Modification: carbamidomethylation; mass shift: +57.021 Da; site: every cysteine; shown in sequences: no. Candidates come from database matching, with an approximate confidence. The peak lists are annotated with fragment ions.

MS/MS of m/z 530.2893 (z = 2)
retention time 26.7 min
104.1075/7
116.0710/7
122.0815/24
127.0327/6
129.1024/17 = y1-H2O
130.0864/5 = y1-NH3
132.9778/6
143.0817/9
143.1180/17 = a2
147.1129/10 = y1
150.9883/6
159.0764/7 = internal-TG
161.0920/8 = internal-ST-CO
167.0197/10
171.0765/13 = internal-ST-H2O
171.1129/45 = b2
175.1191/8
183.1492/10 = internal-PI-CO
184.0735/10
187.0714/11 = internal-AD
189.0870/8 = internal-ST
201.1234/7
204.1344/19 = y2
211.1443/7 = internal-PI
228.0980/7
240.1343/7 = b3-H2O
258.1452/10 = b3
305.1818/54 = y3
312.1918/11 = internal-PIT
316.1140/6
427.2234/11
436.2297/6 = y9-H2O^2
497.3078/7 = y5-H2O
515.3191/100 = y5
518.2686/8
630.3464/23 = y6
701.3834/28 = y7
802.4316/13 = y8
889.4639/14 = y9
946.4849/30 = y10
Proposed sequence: LGSTADPITGK, probability 99%
Modifications: none
Chemical formula: C45H78N12O17
Calculated monoisotopic mass: 1058.5608 Da
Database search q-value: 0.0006
Source protein: Cytochrome c oxidase subunit (A0A1I8GM94)
Species: Macrostomum lignano
Measured neutral mass: 1058.564 Da

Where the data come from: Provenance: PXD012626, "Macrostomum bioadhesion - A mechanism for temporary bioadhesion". organism=Macrostomum lignano. Conditions of this sample: strain: DV1. Digestion was done with trypsin. Run on Q Exactive, fragmented with HCD.